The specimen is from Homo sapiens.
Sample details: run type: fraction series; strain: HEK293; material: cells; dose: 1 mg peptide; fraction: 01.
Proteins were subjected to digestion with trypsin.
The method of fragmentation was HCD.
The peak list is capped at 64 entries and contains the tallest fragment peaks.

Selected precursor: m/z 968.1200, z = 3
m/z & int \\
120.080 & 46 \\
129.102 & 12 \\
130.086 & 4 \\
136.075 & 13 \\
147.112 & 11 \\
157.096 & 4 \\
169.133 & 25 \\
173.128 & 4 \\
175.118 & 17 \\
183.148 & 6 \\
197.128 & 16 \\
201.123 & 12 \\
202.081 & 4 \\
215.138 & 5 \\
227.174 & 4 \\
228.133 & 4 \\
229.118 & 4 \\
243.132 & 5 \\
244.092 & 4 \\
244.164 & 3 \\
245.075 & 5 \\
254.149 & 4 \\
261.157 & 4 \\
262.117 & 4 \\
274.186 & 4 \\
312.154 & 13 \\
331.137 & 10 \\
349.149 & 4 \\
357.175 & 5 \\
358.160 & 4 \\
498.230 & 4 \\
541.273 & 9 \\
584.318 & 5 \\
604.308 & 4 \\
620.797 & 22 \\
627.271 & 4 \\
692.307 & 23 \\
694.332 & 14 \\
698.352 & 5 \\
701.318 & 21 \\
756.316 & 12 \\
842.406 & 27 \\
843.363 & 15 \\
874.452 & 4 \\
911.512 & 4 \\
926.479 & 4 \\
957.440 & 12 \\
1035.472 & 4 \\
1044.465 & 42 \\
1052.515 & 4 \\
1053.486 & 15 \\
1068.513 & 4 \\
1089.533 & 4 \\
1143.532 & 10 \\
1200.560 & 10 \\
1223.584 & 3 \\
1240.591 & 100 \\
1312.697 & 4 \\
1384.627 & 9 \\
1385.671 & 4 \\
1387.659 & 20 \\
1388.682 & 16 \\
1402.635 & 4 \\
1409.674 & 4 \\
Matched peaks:
1240.59: y11+
120.08: Imm-F
1044.47: y9+
842.41: y7+
169.13: a2+
620.80: y11++
1387.66: y12+
175.12: y1+
197.13: b2+
1053.49: b9+
694.33: y12++
312.15: b3+
136.08: Imm-Y
201.12: int SL
957.44: y8+
756.32: b6+
1143.53: y10+
1200.56: b10+
584.32: y4+
698.35: y5+
274.19: y2+
202.08: int SN
261.16: int LF
173.13: int SL-CO
1035.47: b9-H2O+
627.27: b5+
498.23: b4+
Hits:
* PVDWEESPLFN[Deamidated]SLFPVSDGSNYFVR (prob. 0.50)
* PVDWEESPLFNSLFPVSDGSNYFVR selected as M+1 (prob. 0.50)
Deamidation and a 13C precursor both add about 1 Da.
Protein match: GPI-anchor transamidase component PIGT (PIGT, Q969N2); Location: 483-507; Organism: Homo sapiens